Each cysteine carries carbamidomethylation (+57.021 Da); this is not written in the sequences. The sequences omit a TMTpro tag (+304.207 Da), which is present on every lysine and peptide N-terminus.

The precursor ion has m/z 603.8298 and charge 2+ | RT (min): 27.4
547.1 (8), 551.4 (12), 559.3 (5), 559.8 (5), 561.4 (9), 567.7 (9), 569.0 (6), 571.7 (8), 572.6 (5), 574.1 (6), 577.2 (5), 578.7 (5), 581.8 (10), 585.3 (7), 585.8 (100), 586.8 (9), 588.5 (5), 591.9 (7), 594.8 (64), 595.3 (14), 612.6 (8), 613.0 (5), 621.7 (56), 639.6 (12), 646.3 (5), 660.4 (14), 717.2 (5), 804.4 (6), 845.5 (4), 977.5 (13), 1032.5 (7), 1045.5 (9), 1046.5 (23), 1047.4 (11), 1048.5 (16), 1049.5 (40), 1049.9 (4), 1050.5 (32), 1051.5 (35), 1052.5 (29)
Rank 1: GAQVGSGGNR
Estimated probability: 0.99
PTMs: only the fixed ones
Chemical formula: C42[13C]7H84N16[15N]2O17
Error: +1.1 ppm
Bond coverage: 6 of 9
Observed mass: 1205.645 Da
Order not shown by the fragments: A2-Q3, G7-N9
Peak labels:
- 547.1: y6
- 561.4: b3
- 594.8: parent-H2O²⁺
- 646.3: y7
- 660.4: b4
- 717.2: b5
- 804.4: b6
- 845.5: y9
- 1032.5: b9

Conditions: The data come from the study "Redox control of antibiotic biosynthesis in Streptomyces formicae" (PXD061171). The sample was prepared from Streptomyces formicae. Sample conditions: material: whole-cell biomass; medium: SFM agar; time: 5 days growth. Proteins were subjected to digestion with trypsin. MS instrument: Orbitrap Eclipse | fragmentation: CID. Fragments were measured at unit resolution, so match them within 0.5 m/z.